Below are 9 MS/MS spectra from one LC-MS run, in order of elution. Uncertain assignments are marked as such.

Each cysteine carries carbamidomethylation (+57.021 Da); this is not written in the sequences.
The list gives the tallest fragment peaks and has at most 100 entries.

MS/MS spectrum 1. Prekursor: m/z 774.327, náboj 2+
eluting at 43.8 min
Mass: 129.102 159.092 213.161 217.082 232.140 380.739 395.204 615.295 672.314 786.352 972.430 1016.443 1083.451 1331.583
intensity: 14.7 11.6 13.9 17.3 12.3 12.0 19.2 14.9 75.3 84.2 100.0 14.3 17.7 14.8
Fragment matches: 159.092 imm W; 217.082 b2; 232.140 y2; 395.204 y3; 615.295 y5; 672.314 y6; 786.352 y7; 972.430 y8; 1083.451 y9-NH3; 1331.583 y12
Putative IDs:
1) TDSGSQWNGGYYGR - 99%
Mods: none
Backbone bonds with an ion: 7 of 13
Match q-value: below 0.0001

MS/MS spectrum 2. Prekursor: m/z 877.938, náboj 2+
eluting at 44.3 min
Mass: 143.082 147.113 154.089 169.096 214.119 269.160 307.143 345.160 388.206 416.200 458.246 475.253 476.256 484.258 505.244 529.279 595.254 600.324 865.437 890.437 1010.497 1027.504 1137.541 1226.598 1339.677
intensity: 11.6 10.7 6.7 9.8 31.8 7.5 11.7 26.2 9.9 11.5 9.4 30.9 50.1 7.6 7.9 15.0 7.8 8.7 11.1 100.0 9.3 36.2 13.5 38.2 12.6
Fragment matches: 143.082 b2; 147.113 y1; 214.119 b3; 307.143 y2; 345.160 b4; 416.200 b5; 505.244 y9-H2O++; 529.279 b6; 595.254 y5; 600.324 b7; 865.437 b9; 890.437 y8; 1027.504 y9; 1137.541 y10-H2O; 1226.598 y11; 1339.677 y12
Putative IDs:
1) AAAMALAQHPVVNSSCK - 99%
Mods: only the fixed ones
Backbone bonds with an ion: 11 of 16
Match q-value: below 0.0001
Protein: Dihydrolipoamide acetyltransferase component of pyruvate dehydrogenase complex (LOC101257857, A0A3Q7GDJ7)

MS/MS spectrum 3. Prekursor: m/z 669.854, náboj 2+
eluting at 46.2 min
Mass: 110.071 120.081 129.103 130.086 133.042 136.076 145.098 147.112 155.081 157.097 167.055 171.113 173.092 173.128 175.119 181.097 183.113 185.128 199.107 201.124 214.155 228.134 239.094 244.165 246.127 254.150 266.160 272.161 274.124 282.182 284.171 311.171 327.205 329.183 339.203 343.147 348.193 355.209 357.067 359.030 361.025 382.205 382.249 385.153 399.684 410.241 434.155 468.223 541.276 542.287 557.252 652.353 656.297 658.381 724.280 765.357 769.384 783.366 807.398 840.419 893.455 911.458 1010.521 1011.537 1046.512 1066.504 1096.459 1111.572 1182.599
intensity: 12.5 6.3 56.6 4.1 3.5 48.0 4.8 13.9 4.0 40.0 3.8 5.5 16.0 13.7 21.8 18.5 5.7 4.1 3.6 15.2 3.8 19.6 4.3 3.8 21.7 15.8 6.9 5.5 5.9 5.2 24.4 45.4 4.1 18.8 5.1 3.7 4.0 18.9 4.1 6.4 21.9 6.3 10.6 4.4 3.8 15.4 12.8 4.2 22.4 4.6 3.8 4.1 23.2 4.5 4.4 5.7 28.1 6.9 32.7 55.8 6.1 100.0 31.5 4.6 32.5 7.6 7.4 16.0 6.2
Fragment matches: 110.071 imm H; 129.103 a2; 130.086 y1-NH3; 145.098 int AT-CO; 147.112 y1; 155.081 int AT-H2O; 157.097 b2; 171.113 int VA; 173.092 int AT; 173.128 int TV-CO; 183.113 int TV-H2O; 185.128 int AL; 201.124 int TV; 228.134 b3; 254.150 int VAT-H2O; 266.160 y2-H2O; 272.161 int VAT; 284.171 y2; 311.171 b4-H2O; 329.183 b4; 355.209 y3; 410.241 b5-H2O; 541.276 y5; 656.297 y6; 769.384 y7; 840.419 y8; 893.455 y9-H2O; 911.458 y9; 1010.521 y10; 1111.572 y11; 1182.599 y12
Putative IDs:
1) GVATVAALDADAHK - 99%
Mods: none
Backbone bonds with an ion: 11 of 13
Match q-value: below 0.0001
Protein: protein disulfide-isomerase (LOC101266349, A0A3Q7HDI6)

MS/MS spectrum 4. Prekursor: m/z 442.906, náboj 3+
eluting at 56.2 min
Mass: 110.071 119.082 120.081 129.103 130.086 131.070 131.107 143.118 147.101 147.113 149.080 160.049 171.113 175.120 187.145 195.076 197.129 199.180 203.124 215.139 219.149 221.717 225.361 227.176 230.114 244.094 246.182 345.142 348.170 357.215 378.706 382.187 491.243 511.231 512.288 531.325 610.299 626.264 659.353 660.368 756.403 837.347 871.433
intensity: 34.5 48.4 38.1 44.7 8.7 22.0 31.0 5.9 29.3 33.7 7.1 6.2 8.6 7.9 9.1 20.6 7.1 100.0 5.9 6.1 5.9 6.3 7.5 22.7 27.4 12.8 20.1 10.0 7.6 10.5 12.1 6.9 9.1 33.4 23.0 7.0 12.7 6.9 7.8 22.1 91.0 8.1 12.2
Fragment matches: 110.071 imm H; 120.081 imm F; 129.103 y1-H2O; 130.086 y1-NH3; 147.113 y1; 187.145 int LT-CO; 197.129 int LT-H2O; 199.180 a2; 215.139 int LT; 227.176 b2; 230.114 int TQ; 244.094 int QD; 246.182 y2; 345.142 int TQD; 357.215 y3-H2O; 378.706 y6++; 382.187 int PFH; 491.243 y8-H2O++; 511.231 int PFHE; 512.288 y4; 610.299 int PFHEV; 659.353 y5; 756.403 y6; 871.433 y7
Putative IDs:
1) LLTQDPFHEVK - 99%
Mods: none
Backbone bonds with an ion: 7 of 10
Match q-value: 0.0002
Protein: GBF-interacting protein 1 N-terminal domain-containing protein (LOC101266097, A0A3Q7FF22)

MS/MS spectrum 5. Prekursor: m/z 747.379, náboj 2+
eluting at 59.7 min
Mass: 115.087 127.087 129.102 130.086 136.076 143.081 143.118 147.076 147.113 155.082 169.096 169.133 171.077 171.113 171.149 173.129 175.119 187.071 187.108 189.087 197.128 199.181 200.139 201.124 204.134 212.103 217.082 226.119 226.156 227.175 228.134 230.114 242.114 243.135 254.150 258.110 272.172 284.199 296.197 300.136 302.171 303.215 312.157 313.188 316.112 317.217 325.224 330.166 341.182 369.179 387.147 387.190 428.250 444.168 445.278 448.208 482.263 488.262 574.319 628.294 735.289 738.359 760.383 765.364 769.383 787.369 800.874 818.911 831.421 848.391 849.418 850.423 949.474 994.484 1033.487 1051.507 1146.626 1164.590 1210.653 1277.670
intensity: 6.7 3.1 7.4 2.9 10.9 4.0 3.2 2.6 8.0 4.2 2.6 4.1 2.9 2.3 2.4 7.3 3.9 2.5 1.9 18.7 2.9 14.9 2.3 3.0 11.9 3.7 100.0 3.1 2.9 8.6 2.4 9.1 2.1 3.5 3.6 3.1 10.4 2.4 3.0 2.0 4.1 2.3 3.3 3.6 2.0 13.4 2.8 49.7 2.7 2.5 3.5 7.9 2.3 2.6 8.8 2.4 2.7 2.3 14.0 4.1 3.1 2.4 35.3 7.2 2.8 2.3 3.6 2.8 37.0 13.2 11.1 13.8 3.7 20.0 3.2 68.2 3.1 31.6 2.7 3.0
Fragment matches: 136.076 imm Y; 173.129 int SL-CO; 175.119 y1; 189.087 a2; 199.181 int LI-CO; 201.124 int SL; 217.082 b2; 227.175 int LI; 302.171 a3; 312.157 b3-H2O; 330.166 b3; 1033.487 y9-H2O; 1051.507 y9; 1164.590 y10; 1277.670 y11
Putative IDs:
1) ESLIAISYSEPER - 70%
2) anything else - 30%

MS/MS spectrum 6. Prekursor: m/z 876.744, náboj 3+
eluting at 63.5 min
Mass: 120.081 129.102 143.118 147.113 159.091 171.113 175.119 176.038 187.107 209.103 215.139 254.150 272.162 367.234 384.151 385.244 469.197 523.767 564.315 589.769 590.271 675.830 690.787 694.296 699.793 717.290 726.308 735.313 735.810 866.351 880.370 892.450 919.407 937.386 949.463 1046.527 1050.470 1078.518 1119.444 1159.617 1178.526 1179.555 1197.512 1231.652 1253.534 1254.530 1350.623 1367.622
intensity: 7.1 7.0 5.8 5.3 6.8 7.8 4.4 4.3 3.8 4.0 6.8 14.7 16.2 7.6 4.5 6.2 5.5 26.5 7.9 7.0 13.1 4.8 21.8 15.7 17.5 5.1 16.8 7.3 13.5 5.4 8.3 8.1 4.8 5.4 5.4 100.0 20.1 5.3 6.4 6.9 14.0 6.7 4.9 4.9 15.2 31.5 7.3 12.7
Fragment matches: 159.091 imm W; 175.119 y1; 209.103 b2; 675.830 y12++; 694.296 b7; 880.370 b8; 892.450 y7; 1050.470 b10; 1078.518 y9; 1179.555 y10; 1350.623 y12
Putative IDs:
1) HANGENAWIGIDGNTGEITDMKER - 90%
Mods: none
Backbone bonds with an ion: 9 of 23
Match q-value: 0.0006
Protein: T-complex protein 1 subunit gamma (LOC101246428, A0A3Q7GLM4)

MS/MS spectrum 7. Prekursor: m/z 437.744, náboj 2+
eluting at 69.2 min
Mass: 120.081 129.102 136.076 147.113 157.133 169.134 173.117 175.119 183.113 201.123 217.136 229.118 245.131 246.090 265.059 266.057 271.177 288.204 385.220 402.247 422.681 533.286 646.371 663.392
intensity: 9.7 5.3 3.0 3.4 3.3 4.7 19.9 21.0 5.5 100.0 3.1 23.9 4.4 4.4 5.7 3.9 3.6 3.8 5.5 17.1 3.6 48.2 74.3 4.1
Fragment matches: 175.119 y1; 201.123 a2; 217.136 int LM-CO; 229.118 b2; 245.131 int LM; 246.090 int MN; 271.177 y2-NH3; 288.204 y2; 385.220 y3-NH3; 402.247 y3; 533.286 y4; 646.371 y5
Putative IDs:
1) DLLMNLR - 99%
Mods: none
Backbone bonds with an ion: 5 of 6
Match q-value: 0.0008

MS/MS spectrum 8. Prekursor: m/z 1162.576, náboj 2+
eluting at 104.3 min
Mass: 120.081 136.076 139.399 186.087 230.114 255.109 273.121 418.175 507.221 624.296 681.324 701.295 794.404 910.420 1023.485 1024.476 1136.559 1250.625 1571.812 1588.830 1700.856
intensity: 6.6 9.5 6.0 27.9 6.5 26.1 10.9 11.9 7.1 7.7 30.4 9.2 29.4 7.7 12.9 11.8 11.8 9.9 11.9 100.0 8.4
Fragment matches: 120.081 imm F; 136.076 imm Y; 186.087 b2; 230.114 int TQ; 255.109 b3-H2O; 273.121 b3; 418.175 b4-H2O; 507.221 b5; 624.296 y5; 681.324 y6; 794.404 y7; 1023.485 y9; 1136.559 y10; 1571.812 y14-NH3; 1588.830 y14; 1700.856 b16
Putative IDs:
1) NASYATQPLELLNDLGFENSK - 90%
Mods: none
Backbone bonds with an ion: 9 of 20
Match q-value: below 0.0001
Protein: SEC7 domain-containing protein (LOC101256162, A0A3Q7J639)

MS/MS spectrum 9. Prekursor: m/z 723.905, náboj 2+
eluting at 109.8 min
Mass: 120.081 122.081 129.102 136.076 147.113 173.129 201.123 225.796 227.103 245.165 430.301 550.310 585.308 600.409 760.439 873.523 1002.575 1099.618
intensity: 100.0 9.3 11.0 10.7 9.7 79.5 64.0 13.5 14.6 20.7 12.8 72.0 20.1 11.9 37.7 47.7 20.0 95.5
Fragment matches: 120.081 imm F; 129.102 y1-H2O; 147.113 y1; 173.129 a2; 201.123 b2; 227.103 int PE; 430.301 y4; 550.310 y10++; 600.409 y6; 760.439 y7; 873.523 y8; 1099.618 y10
Putative IDs:
1) SLFPELCGILGLK - 99%
Mods: only the fixed ones
Backbone bonds with an ion: 7 of 12
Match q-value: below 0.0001
Protein: Delta(3)-Delta(2)-enoyl-CoA isomerase (LOC101250512, A0A3Q7GWF4)

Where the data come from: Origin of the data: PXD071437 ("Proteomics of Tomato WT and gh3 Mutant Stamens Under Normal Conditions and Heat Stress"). The biological source of the sample is Solanum lycopersicum. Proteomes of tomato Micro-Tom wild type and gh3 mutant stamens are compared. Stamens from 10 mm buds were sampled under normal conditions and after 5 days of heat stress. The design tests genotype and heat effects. Cleavage enzyme: trypsin. The mass spectrometer used for acquisition was Q Exactive.